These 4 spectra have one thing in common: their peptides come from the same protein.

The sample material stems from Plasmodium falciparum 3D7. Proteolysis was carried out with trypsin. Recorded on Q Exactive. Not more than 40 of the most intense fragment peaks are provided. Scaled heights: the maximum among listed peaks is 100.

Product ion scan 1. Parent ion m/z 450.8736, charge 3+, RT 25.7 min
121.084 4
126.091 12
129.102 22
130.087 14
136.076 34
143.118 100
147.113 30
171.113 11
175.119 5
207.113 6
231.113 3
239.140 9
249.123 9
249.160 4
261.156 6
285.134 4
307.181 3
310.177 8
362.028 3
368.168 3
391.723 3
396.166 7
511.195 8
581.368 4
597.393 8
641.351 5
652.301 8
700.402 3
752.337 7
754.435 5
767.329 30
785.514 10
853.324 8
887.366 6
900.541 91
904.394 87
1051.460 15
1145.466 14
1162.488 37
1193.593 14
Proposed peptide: GIEFHDNNNYK, 99%
Peak annotations:
121.084 4 unknown
126.091 12 unknown
129.102 22 y_1-H2O+
130.087 14 y_1-NH3+
136.076 34 immonium Y
143.118 100 a_2+
147.113 30 y_1+
171.113 11 b_2+
175.119 5 unknown
207.113 6 unknown
231.113 3 unknown
239.140 9 unknown
249.123 9 unknown
249.160 4 unknown
261.156 6 unknown
285.134 4 int. FH
307.181 3 unknown
310.177 8 y_2+
362.028 3 unknown
368.168 3 unknown
391.723 3 unknown
396.166 7 unknown
511.195 8 unknown
581.368 4 unknown
597.393 8 unknown
641.351 5 unknown
652.301 8 y_5+
700.402 3 unknown
752.337 7 unknown
754.435 5 unknown
767.329 30 y_6+
785.514 10 unknown
853.324 8 unknown
887.366 6 y_7-NH3+
900.541 91 unknown
904.394 87 y_7+
1051.460 15 y_8+
1145.466 14 unknown
1162.488 37 y_9-H2O+
1193.593 14 unknown

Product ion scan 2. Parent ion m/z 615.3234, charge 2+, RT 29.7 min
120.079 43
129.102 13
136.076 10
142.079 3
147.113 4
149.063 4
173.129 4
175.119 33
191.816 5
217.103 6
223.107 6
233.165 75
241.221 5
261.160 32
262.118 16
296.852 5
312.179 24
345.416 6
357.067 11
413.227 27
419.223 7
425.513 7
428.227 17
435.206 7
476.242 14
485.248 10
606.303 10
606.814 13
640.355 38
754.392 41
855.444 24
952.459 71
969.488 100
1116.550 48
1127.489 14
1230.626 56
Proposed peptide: IFNTNNLTHR, 99%
Peak annotations:
120.079 43 immonium F
129.102 13 unknown
136.076 10 unknown
142.079 3 unknown
147.113 4 unknown
149.063 4 unknown
173.129 4 unknown
175.119 33 y_1+
191.816 5 unknown
217.103 6 unknown
223.107 6 unknown
233.165 75 a_2+
241.221 5 unknown
261.160 32 b_2+
262.118 16 int. FN
296.852 5 unknown
312.179 24 y_2+
345.416 6 unknown
357.067 11 unknown
413.227 27 y_3+
419.223 7 y_7-H2O++
425.513 7 unknown
428.227 17 y_7++
435.206 7 unknown
476.242 14 unknown
485.248 10 y_8++
606.303 10 unknown
606.814 13 precursor-NH3++
640.355 38 y_5+
754.392 41 y_6+
855.444 24 y_7+
952.459 71 y_8-NH3+
969.488 100 y_8+
1116.550 48 y_9+
1127.489 14 unknown
1230.626 56 unknown

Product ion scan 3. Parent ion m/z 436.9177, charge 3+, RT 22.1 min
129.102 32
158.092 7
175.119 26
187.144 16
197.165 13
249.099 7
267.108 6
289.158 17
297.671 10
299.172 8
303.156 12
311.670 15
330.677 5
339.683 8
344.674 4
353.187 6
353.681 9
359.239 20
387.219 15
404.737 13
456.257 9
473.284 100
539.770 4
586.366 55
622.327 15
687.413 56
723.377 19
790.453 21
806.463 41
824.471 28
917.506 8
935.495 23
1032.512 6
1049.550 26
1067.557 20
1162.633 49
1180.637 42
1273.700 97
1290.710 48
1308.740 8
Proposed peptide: KLNEHTINALR, 99%
Peak annotations:
129.102 32 unknown
158.092 7 y_1-NH3+
175.119 26 y_1+
187.144 16 unknown
197.165 13 unknown
249.099 7 int. EH-H2O
267.108 6 int. EH
289.158 17 unknown
297.671 10 unknown
299.172 8 int. INA
303.156 12 b_5-NH3++
311.670 15 b_5++
330.677 5 unknown
339.683 8 unknown
344.674 4 unknown
353.187 6 b_6-H2O++
353.681 9 b_6-NH3++
359.239 20 y_3+
387.219 15 unknown
404.737 13 unknown
456.257 9 y_4-NH3+
473.284 100 y_4+
539.770 4 unknown
586.366 55 y_5+
622.327 15 b_5+
687.413 56 y_6+
723.377 19 b_6+
790.453 21 unknown
806.463 41 y_7-H2O+
824.471 28 y_7+
917.506 8 unknown
935.495 23 y_8-H2O+
1032.512 6 unknown
1049.550 26 y_9-H2O+
1067.557 20 y_9+
1162.633 49 y_10-H2O+
1180.637 42 y_10+
1273.700 97 unknown
1290.710 48 unknown
1308.740 8 precursor+

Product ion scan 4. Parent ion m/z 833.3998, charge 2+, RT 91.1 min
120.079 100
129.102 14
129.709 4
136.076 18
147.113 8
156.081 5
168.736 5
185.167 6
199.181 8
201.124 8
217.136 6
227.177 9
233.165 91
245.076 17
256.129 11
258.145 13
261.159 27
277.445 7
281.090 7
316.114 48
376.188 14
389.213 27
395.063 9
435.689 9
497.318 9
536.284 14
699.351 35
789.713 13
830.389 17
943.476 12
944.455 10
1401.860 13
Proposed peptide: FIDEAFLMYFNQK, 99%
Peak annotations:
120.079 100 immonium F
129.102 14 y_1-H2O+
129.709 4 unknown
136.076 18 immonium Y
147.113 8 y_1+
156.081 5 unknown
168.736 5 unknown
185.167 6 unknown
199.181 8 unknown
201.124 8 unknown
217.136 6 unknown
227.177 9 unknown
233.165 91 a_2+
245.076 17 int. DE
256.129 11 unknown
258.145 13 y_2-NH3+
261.159 27 b_2+
277.445 7 unknown
281.090 7 unknown
316.114 48 int. DEA
376.188 14 b_3+
389.213 27 y_3+
395.063 9 unknown
435.689 9 unknown
497.318 9 unknown
536.284 14 y_4+
699.351 35 y_5+
789.713 13 unknown
830.389 17 y_6+
943.476 12 y_7+
944.455 10 unknown
1401.860 13 unknown

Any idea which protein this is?
Cytoadherence linked asexual protein 9 (PF3D7_0935800, Q8I2G2).

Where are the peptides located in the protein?
KLNEHTINALR (176-186), IFNTNNLTHR (191-200), GIEFHDNNNYK (401-411), FIDEAFLMYFNQK (763-775).

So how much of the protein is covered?
Residues covered: 45; residues in the protein: 1340; coverage: 3%.